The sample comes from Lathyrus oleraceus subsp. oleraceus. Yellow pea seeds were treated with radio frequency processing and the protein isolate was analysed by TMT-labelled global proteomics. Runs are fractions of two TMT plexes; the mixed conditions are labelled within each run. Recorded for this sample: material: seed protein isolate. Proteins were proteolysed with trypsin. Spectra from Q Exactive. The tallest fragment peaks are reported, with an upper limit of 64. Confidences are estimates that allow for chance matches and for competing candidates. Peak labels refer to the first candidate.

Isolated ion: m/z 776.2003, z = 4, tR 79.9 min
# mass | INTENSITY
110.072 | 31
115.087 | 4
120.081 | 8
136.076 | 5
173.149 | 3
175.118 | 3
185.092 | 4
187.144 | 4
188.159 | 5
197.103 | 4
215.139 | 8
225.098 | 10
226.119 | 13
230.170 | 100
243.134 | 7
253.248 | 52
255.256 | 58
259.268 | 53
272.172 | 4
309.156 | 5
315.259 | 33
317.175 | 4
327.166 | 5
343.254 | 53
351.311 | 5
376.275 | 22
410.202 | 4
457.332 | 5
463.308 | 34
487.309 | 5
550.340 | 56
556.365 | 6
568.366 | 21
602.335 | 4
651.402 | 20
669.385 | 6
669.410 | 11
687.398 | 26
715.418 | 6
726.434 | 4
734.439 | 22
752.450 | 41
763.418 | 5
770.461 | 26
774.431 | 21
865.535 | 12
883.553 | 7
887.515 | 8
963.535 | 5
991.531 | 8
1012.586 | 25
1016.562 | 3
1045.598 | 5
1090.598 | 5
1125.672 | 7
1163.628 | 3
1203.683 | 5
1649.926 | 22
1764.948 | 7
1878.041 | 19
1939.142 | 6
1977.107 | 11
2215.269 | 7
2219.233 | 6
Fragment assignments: 376.275 (y1 +K(+229.16)) | 463.308 (y2 +S) | 550.340 (y3 +S) | 687.398 (y4 +H) | 774.431 (y5 +S) | 887.515 (y6 +L) | 1016.562 (y7 +E) | 1163.628 (y8 +F) | 1649.926 (y10 +K(+229.16)E) | 1764.948 (y11 +D) | 1878.041 (y12 +L) | 1977.107 (y13 +V) | 1045.598 (y14++ +L) | 2219.233 (y15 +E) | 343.254 (b1 +(+229.16)-I) | 568.366 (b3 +PQ) | 669.410 (b4 +T) | 770.461 (b5 +T) | 883.553 (b6 +L) | 1012.586 (b7 +E) | 1125.672 (b8 +L) | 1939.142 (b13) | 2215.269 (b15 +FE) | 669.385 (y4-H2O) | 651.402 (b4-H2O) | 752.450 (b5-H2O) | 865.535 (b6-H2O) | 315.259 (a1) | 187.144 (TL-CO internal) | 197.103 (SH-CO internal) | 215.139 (TL internal) | 225.098 (SH internal) | 226.119 (PQ internal) | 243.134 (LE internal) | 309.156 (PQT-H2O internal) | 327.166 (PQT internal) | 487.309 (K(+229.16)E internal) | 602.335 (DK(+229.16)E internal) | 715.418 (LDK(+229.16)E internal) | 763.418 (K(+229.16)EFE internal) | 110.072 (imm. H) | 120.081 (imm. F) | 230.170 (tag ion)
Peptide call: (+229.16)-IPQTTLELVLDK(+229.16)EFELSHSSK(+229.16) (high)
Elemental formula: C132[13C]12H236N29[15N]3O42; Calculated monoisotopic mass: 3100.7629 Da; Precursor error: +3.0 ppm; Bonds covered: 18 of 20